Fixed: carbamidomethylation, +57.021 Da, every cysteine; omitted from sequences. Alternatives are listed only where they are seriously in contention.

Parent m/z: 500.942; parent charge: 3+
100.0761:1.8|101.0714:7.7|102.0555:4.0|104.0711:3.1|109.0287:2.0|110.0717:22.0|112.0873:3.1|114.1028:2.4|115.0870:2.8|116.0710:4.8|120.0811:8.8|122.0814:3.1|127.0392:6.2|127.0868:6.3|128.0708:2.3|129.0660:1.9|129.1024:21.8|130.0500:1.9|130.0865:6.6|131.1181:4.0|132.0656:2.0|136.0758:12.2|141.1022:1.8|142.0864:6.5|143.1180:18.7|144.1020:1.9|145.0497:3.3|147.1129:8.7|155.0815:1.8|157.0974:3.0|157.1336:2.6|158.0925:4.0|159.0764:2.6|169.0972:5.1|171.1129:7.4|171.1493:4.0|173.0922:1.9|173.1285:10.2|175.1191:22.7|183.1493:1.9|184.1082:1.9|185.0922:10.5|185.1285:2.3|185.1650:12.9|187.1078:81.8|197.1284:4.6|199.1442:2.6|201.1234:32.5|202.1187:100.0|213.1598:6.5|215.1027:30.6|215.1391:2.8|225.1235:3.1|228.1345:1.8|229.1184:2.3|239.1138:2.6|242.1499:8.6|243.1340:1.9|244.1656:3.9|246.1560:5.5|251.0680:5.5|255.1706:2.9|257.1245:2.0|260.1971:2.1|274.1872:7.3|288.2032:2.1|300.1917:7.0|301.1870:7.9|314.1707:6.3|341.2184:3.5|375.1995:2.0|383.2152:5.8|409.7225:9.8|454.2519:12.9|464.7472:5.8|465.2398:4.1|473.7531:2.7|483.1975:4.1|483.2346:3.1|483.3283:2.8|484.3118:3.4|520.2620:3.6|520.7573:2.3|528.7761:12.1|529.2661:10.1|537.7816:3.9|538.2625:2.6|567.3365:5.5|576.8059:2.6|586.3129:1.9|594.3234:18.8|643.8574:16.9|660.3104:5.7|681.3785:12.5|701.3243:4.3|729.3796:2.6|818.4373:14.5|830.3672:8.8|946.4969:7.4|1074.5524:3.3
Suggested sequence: DVVLQQHNIAHAR, secure, 99%
Backbone bonds with an ion: 11 of 12 | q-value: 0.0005 | Observed mass: 1499.804 Da | Order not fixed by the main ion series: D1-V2
Peaks accounted for:
101.0714 immonium Q
110.0717 immonium H
112.0873 immonium R-NH3
158.0925 y1-NH3+
175.1191 y1+
187.1078 a2+
215.1027 b2+
246.1560 y2+
314.1707 b3+
341.2184 internal VLQ
383.2152 y3+
409.7225 y7++
454.2519 y4+
465.2398 y8-NH3++
473.7531 y8++
529.2661 y9-NH3++
537.7816 y9++
567.3365 y5+
594.3234 y10++
643.8574 y11++
681.3785 y6+
818.4373 y7+
946.4969 y8+
1074.5524 y9+

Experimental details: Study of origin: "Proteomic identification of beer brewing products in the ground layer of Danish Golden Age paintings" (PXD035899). Sample conditions: material: painting ground layer (canvas). Enzymatic digestion was performed using trypsin. Acquisition: HCD on Q Exactive HF.